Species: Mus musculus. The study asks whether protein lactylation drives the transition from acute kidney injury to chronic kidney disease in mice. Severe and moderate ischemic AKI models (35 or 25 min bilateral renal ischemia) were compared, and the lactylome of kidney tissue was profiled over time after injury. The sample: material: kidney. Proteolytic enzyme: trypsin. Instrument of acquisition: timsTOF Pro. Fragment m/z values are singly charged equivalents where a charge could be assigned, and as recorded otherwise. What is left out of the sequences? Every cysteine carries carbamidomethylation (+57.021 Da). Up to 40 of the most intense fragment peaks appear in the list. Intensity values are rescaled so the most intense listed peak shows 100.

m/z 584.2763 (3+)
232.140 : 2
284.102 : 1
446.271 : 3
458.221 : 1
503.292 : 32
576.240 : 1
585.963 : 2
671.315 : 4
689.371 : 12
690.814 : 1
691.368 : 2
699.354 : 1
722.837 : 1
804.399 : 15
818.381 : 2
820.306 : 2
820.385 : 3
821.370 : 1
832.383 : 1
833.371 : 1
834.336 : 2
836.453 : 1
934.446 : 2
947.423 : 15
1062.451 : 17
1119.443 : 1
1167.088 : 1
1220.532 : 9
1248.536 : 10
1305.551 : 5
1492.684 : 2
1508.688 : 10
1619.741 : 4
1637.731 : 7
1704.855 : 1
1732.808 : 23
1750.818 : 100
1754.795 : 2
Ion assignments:
m/z 232.140: y2
m/z 446.271: y3
m/z 458.221: y7-H2O++
m/z 503.292: y4
m/z 671.315: b5
m/z 689.371: y5
m/z 690.814: y10++
m/z 804.399: y6
m/z 818.381: b6
m/z 947.423: b7
m/z 1062.451: b8
m/z 1220.532: a9
m/z 1248.536: b9
m/z 1305.551: b10
m/z 1508.688: y11
m/z 1637.731: y12
m/z 1750.818: prec
Sequence: IEQHYFEDWGK[hydroxyisobutyryl]GR
Est. probability: 90%
Elemental formula: C80H111N21O24; Calculated mass: 1749.8111 Da; Error: -2.3 ppm; Matched intensity: 81%; Bond coverage: 10 of 12; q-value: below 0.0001; Protein: Metaxin-2 (Mtx2, O88441); Species: Mus musculus; Order taken from the database: H4-Y5, G12-R13